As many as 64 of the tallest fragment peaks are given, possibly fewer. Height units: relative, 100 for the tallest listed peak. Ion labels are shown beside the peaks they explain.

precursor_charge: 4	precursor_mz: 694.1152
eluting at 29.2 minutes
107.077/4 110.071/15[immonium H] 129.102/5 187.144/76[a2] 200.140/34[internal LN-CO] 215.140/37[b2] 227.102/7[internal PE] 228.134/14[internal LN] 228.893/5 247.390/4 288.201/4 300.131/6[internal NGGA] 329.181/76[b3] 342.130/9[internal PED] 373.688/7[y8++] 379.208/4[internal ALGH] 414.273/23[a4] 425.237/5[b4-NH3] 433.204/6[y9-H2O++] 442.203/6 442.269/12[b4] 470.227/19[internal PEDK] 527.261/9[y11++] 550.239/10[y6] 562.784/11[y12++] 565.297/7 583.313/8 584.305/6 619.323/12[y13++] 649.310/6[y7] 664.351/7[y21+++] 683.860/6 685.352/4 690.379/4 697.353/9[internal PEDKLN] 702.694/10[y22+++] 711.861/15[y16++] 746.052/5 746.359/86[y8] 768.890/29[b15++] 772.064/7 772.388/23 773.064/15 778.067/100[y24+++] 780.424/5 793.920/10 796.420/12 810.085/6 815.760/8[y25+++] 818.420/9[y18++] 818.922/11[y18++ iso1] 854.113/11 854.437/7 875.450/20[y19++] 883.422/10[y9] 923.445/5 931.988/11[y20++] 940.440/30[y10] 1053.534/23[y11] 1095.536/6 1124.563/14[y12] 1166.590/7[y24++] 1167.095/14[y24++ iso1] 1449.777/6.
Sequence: TLNIPEDKLNVNGGAIALGHPVGASGCR [very high, 99%]
Molecular formula: C118H197N37O38S
Share of listed intensity explained: 82%
Cleavages seen: 17 of 27
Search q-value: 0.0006
Organism: Eubacterium maltosivorans
Neutral mass: 2772.432 Da
Stretches of unproven order: T1-L2, P5-E6, V11-N12, G13-A15, G23-R28

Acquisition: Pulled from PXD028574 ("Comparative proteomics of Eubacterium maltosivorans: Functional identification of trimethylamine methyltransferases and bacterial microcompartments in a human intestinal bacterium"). Derived from Eubacterium maltosivorans. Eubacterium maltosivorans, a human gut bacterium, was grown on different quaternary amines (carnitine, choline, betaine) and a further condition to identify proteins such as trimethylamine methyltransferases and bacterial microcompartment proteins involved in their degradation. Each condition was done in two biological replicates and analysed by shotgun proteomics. Cell pellets were sonicated, reduced (DTT), denatured (urea), alkylated (acrylamide), cleaned up by PAC on speedbeads, trypsin-digested overnight; peptides analysed by nanoLC-MS/MS on an Orbitrap Exploris 480. Sample conditions: material: cells; medium: basal medium with 2.5 g/L peptone and 2.5 g/L yeast extract; treatment: carnitine; dose: 20 mM; time: late exponential phase. Digestion of the proteins employed trypsin. MS2 spectra: HCD, acquired on Orbitrap Exploris 480.